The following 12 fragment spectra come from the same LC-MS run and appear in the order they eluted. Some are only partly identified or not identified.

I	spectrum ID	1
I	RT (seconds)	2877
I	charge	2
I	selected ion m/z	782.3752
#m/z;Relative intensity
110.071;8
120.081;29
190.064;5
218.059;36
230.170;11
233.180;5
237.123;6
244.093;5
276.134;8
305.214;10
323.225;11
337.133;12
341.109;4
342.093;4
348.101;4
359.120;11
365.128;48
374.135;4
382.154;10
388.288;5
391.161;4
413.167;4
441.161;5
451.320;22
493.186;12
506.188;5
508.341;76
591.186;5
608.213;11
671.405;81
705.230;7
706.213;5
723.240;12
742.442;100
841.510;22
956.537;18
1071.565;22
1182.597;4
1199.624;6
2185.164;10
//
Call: C(cam)GFQDDVAYGK(tmtpro)
Match probability: 0.99
What each peak is:
451.320: y1 +K(tmtpro)
508.341: y2 +G
671.405: y3 +Y
742.442: y4 +A
841.510: y5 +V
956.537: y6 +D
1071.565: y7 +D
1199.624: y8 +Q
218.059: b2 +C(cam)G
365.128: b3 +F
493.186: b4 +Q
608.213: b5 +D
723.240: b6 +D
1182.597: y8-NH3
591.186: b5-NH3
705.230: b6-H2O
706.213: b6-NH3
190.064: a2
337.133: a3
244.093: int QD
276.134: int FQ
359.120: int QDD
391.161: int FQD
506.188: int FQDD
120.081: immonium F
305.214: tag ion

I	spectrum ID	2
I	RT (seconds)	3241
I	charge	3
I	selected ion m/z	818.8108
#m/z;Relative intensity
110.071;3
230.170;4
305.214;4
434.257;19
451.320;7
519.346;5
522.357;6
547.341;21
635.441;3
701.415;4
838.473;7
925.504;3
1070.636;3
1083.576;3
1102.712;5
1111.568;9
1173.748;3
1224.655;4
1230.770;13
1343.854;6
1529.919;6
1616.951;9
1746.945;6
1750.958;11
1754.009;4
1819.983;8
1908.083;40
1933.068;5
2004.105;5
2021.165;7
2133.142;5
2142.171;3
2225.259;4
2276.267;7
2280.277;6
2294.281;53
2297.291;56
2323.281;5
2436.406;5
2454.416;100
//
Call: (tmtpro)-ELWEK(tmtpro)DQLFIAK(tmtpro) + a sodium ion in place of a proton (+21.982 Da) (site open)
Match probability: 0.40
Other contenders: something unlisted, probability 0.60
What each peak is:
451.320: y1 +K(tmtpro)
522.357: y2 +A
635.441: y3 +I
1908.083: y10
2021.165: y11 +L
434.257: b1 +(tmtpro)-E
547.341: b2 +L
1819.983: b9
1933.068: b10 +I
2004.105: b11 +A
519.346: a2
2454.416: precursor
305.214: tag ion

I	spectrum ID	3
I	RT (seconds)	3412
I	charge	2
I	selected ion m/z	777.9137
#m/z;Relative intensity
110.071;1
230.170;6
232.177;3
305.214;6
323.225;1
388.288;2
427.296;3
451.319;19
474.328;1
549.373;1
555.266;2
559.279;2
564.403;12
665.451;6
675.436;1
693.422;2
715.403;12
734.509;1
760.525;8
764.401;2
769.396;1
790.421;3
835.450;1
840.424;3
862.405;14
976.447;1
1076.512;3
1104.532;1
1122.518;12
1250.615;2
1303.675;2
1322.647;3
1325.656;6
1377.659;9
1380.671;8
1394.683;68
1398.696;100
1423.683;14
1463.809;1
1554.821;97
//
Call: (tmtpro)-FC(cam)LDNGAK(tmtpro), carrying a sodium ion in place of a proton (+21.982 Da) at an undetermined site
Match probability: 0.40
Other contenders: something unlisted, probability 0.60
What each peak is:
451.319: y1 +K(tmtpro)
693.422: y4 +NGA
862.405: b4
976.447: b5 +N
769.396: precursor-NH3^2
1554.821: precursor
305.214: tag ion

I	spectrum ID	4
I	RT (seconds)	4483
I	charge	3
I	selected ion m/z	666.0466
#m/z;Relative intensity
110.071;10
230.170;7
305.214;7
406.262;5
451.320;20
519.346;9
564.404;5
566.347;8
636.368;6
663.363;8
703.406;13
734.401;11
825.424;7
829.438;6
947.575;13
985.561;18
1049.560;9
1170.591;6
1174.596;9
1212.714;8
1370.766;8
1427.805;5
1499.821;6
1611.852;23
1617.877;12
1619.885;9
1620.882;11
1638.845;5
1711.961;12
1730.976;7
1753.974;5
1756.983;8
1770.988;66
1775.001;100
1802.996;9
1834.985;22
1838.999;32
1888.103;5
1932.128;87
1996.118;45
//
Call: not identified

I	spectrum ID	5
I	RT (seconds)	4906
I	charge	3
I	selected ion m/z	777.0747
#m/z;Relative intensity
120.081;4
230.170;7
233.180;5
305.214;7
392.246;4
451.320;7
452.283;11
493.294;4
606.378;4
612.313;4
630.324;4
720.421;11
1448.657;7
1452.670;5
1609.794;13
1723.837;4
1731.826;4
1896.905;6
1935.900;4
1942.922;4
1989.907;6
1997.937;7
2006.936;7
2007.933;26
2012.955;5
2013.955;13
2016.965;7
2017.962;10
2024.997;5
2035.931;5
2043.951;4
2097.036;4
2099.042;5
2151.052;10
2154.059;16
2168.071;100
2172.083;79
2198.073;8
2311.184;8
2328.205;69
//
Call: (tmtpro)-STLNPQWNESFTFK(tmtpro) plus a sodium ion in place of a proton (+21.982 Da), site not determined
Match probability: 0.40
Other contenders: something unlisted, probability 0.60
What each peak is:
451.320: y1 +K(tmtpro)
1609.794: y10
1723.837: y11 +N
392.246: b1 +(tmtpro)-S
493.294: b2 +T
606.378: b3 +L
720.421: b4 +N
1731.826: b12
120.081: immonium F
305.214: tag ion

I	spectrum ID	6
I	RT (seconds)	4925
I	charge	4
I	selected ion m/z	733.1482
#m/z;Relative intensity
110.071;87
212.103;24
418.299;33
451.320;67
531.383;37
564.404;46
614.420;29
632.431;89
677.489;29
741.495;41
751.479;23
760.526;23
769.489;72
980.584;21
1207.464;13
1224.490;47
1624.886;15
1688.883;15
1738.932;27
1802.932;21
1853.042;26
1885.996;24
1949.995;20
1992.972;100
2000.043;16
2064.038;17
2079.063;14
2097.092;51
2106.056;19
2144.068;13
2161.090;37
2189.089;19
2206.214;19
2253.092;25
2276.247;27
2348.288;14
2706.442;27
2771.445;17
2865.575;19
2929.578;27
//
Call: (tmtpro)-IITHPNFNGNTLDNDIM(ox)LIK(tmtpro) and a sodium ion in place of a proton (+21.982 Da), position not fixed by the fragments
Match probability: 0.90
What each peak is:
451.320: y1 +K(tmtpro)
564.404: y2 +I
677.489: y3 +L
1688.883: y12
1802.932: y13 +N
1949.995: y14 +F
2064.038: y15 +N
2161.090: y16 +P
418.299: b1 +(tmtpro)-I
531.383: b2 +I
632.431: b3 +T
769.489: b4 +H
980.584: b6 +PN
1992.972: b15
2106.056: b16 +I
2253.092: b17 +M(ox)
760.526: y4-CH4SO
1624.886: y12-CH4SO
1738.932: y13-CH4SO
1885.996: y14-CH4SO
2000.043: y15-CH4SO
2097.092: y16-CH4SO
2144.068: y16-NH3
614.420: b3-H2O
751.479: b4-H2O
2189.089: b17-CH4SO
741.495: a4
2929.578: precursor
212.103: int PN
110.071: immonium H

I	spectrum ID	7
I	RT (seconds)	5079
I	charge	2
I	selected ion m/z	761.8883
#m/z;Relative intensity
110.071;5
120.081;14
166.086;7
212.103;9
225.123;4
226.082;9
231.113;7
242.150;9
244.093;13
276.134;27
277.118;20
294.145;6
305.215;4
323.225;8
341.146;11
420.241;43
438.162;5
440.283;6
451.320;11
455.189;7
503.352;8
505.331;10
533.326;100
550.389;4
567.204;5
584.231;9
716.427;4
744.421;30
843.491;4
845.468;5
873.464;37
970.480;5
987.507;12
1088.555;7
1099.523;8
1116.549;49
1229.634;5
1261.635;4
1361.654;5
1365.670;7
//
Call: (tmtpro)-DIPNENELQF
Match probability: 0.99
What each peak is:
166.086: y1 +F
294.145: y2 +Q
420.241: b1 +(tmtpro)-D
533.326: b2 +I
744.421: b4 +PN
873.464: b5 +E
987.507: b6 +N
1116.549: b7 +E
1229.634: b8 +L
276.134: y2-H2O
277.118: y2-NH3
970.480: b6-NH3
1099.523: b7-NH3
505.331: a2
716.427: a4
845.468: a5
1088.555: a7
212.103: int PN
226.082: int NE-H2O
242.150: int LQ
244.093: int NE
341.146: int PNE
455.189: int PNEN
584.231: int PNENE
120.081: immonium F
305.215: tag ion

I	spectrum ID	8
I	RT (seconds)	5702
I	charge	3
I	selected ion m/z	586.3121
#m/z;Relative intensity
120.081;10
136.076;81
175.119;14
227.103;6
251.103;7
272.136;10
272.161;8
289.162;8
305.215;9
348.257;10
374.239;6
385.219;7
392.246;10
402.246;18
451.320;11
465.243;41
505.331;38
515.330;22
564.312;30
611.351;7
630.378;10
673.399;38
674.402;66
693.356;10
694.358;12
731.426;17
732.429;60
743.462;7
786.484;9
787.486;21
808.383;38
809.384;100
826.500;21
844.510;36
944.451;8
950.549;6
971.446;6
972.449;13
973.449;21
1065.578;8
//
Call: (tmtpro)-C(cam)VEDYLSAILNR
Match probability: 0.99
What each peak is:
175.119: y1 +R
289.162: y2 +N
402.246: y3 +L
515.330: y4 +I
673.399: y6 +SA
786.484: y7 +L
465.243: b1 +(tmtpro)-C(cam)
564.312: b2 +V
693.356: b3 +E
808.383: b4 +D
971.446: b5 +Y
272.136: y2-NH3
385.219: y3-NH3
272.161: int LSA
136.076: immonium Y
305.215: tag ion

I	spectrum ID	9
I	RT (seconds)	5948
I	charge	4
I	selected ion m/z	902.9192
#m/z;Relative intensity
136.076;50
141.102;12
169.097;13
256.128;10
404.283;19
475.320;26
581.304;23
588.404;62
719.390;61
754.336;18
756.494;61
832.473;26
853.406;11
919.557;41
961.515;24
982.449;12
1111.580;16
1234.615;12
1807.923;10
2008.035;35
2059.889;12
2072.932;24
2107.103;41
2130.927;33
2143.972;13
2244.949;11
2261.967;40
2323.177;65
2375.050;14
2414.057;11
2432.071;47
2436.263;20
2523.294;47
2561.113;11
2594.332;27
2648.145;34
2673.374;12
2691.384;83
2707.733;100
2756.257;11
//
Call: (tmtpro)-VAEDLESEGLMAEEVQAVQQQEVYGMMPR with a calcium ion in place of two protons (+37.947 Da); the site is not settled
Match probability: 0.90
What each peak is:
754.336: y6
853.406: y7 +V
982.449: y8 +E
2059.889: y17
2130.927: y18 +A
2261.967: y19 +M
2375.050: y20 +L
2432.071: y21 +G
2561.113: y22 +E
2648.145: y23 +S
404.283: b1 +(tmtpro)-V
475.320: b2 +A
719.390: b4 +ED
832.473: b5 +L
961.515: b6 +E
1234.615: b9 +SEG
2072.932: b16
2143.972: b17 +A
2756.257: b22
2244.949: y19-NH3
2414.057: y21-H2O
136.076: immonium Y

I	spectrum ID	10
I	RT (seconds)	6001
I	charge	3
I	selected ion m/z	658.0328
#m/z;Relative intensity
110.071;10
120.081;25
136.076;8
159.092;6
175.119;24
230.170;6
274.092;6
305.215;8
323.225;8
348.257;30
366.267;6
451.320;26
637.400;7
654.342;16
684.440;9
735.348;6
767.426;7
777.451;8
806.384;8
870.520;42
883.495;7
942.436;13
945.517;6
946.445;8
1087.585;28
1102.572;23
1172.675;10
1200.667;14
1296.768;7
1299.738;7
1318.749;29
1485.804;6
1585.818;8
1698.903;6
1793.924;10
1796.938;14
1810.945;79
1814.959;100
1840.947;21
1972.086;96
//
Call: (tmtpro)-AYDLVVDWPVTLVR and a sodium ion in place of a proton (+21.982 Da), position not fixed by the fragments
Match probability: 0.90
What each peak is:
175.119: y1 +R
684.440: y6
870.520: y7 +W
1318.749: y11
654.342: b3 +(tmtpro)-AYD
767.426: b4 +L
1102.572: b7 +VVD(na)
1585.818: b11
1698.903: b12 +L
348.257: a1
1972.086: precursor
136.076: immonium Y
159.092: immonium W
305.215: tag ion

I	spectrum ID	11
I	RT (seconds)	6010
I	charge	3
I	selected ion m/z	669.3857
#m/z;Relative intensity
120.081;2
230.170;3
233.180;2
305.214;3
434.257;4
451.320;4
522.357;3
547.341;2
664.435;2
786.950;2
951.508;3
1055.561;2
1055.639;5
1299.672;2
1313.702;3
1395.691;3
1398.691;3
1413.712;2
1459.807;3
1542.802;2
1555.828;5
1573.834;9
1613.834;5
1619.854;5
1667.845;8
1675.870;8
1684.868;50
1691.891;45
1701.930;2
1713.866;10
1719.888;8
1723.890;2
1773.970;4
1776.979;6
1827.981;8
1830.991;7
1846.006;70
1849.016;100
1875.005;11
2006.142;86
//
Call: unassigned

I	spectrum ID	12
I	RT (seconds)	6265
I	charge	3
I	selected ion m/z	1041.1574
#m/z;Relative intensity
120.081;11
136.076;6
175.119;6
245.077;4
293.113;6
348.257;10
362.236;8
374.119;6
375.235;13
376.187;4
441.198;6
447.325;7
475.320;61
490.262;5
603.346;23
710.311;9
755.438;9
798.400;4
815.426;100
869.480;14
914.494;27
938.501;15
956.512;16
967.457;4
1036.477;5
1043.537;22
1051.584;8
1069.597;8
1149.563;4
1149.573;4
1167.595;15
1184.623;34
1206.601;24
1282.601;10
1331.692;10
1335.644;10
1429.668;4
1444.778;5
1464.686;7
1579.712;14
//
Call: (tmtpro)-GLPS(ph)NNSLDFLDEEYEVPDLDVTR
Match probability: 0.98
What each peak is:
175.119: y1 +R
375.235: y3 +VT
490.262: y4 +D
603.346: y5 +L
815.426: y7 +PD
914.494: y8 +V
1043.537: y9 +E
1206.601: y10 +Y
1335.644: y11 +E
1464.686: y12 +E
1579.712: y13 +D
362.236: b1 +(tmtpro)-G
475.320: b2 +L
967.457: b6
1282.601: b9 +SLD
1429.668: b10 +F
798.400: y7-NH3
755.438: b5-H3PO4
869.480: b6-H3PO4
956.512: b7-H3PO4
1036.477: b7-H2O
1069.597: b8-H3PO4
1149.563: b8-H2O
1184.623: b9-H3PO4
1331.692: b10-H3PO4
1444.778: b11-H3PO4
447.325: a2
245.077: int DE
293.113: int EY
374.119: int DEE
376.187: int LDF
441.198: int EVPD
120.081: immonium F
136.076: immonium Y

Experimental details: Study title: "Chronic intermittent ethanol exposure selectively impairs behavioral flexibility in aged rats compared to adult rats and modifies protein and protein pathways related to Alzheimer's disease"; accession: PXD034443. Source species: Rattus norvegicus. Sample details: material: hippocampus; time: aged (70 weeks old at start); tmt mix: ethanol gavage and water gavage rats; fraction: 10. Proteins were subjected to digestion with trypsin. Instrument: Q Exactive HF.